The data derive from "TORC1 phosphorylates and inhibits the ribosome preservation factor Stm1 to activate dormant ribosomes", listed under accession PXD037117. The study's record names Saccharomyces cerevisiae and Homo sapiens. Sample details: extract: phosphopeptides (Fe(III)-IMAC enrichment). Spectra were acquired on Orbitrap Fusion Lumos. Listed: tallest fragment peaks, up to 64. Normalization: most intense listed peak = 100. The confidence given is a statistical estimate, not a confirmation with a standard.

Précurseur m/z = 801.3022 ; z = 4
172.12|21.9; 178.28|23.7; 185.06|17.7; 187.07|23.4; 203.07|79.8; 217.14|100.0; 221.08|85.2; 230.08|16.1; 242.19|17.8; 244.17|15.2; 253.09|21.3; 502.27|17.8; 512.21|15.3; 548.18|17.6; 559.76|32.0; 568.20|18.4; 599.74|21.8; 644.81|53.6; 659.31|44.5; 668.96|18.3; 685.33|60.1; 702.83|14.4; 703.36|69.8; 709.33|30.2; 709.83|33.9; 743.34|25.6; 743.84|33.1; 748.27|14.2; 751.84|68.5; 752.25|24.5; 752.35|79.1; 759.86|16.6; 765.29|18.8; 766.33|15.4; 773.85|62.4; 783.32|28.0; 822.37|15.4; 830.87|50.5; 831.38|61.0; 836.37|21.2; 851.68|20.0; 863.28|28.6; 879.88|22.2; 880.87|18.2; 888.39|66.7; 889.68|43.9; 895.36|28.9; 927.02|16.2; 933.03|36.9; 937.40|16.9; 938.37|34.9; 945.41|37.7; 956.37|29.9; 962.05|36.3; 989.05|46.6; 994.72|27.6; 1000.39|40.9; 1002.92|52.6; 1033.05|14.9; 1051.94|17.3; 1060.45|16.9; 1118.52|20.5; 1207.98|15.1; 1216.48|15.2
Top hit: MLKEEKREEDEENDNDNES(ph)DHDEADS
Confidence: 0.75
Not ruled out: MLKEEKREEDEENDNDNESDHDEADS(ph) (0.20)
The site of the modification is ambiguous.
Measured neutral mass: 3201.180 Da
Fragment ions (top candidate):
a2: 217.14
y2: 221.08
y2-H2O: 203.07
b14^2: 888.39
b12^2: 773.85
b13^2 13C: 831.38
b10^2: 644.81
b16^2: 1002.92
b13^2: 830.87
b21^3: 889.68
b15^2: 945.41
b11^2 13C: 709.83
b11^2: 709.33
b24^3: 994.72
b14-NH3^2: 879.88
b16^3: 668.96
b4: 502.27
b13-NH3^2: 822.37
b20-H3PO4^2: 1216.48
b19^2: 1207.98
b25^3: 1033.05